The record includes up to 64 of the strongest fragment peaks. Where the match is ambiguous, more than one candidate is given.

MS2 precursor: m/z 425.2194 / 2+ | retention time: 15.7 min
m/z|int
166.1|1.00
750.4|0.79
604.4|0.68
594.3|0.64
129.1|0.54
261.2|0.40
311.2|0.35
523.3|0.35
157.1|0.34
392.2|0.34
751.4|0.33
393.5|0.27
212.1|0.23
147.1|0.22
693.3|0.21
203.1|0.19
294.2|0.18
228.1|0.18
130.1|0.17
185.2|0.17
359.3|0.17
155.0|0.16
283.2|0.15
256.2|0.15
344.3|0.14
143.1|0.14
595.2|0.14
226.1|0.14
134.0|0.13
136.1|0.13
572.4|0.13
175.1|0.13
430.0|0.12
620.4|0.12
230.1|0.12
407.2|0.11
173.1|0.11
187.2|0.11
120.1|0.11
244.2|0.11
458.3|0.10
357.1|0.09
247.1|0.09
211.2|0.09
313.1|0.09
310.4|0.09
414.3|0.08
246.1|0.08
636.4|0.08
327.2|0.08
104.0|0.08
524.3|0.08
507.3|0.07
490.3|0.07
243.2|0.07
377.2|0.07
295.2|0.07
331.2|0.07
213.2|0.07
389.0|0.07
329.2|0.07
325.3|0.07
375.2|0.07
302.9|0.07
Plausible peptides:
1. VGVAMMNK 99%
Modifications: none; Formula: C35H64N10O10S2; Calculated monoisotopic mass: 848.4248 Da; Measured neutral mass: 848.424 Da
Fragment annotation:
y1	147.1
y2	261.2
y3	392.2
y4	523.3
y5	594.3
y6	693.3
y7	750.4
b2	157.1
b3	256.2
b4	327.2
b5	458.3
y2-H2O	243.2
y2-NH3	244.2
y3-NH3	375.2
a3	228.1
a2 or y1-H2O	129.1
imm(M)	104.0
y4 M+1	524.3
y5 M+1	595.2
y7 M+1	751.4

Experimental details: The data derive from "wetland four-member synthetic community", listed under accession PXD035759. Enzyme used for proteolysis: trypsin. The peptide ions were fragmented by HCD; the mass spectrometer was LTQ Orbitrap Elite. Low-resolution MS/MS; allow 0.5 m/z on fragment masses.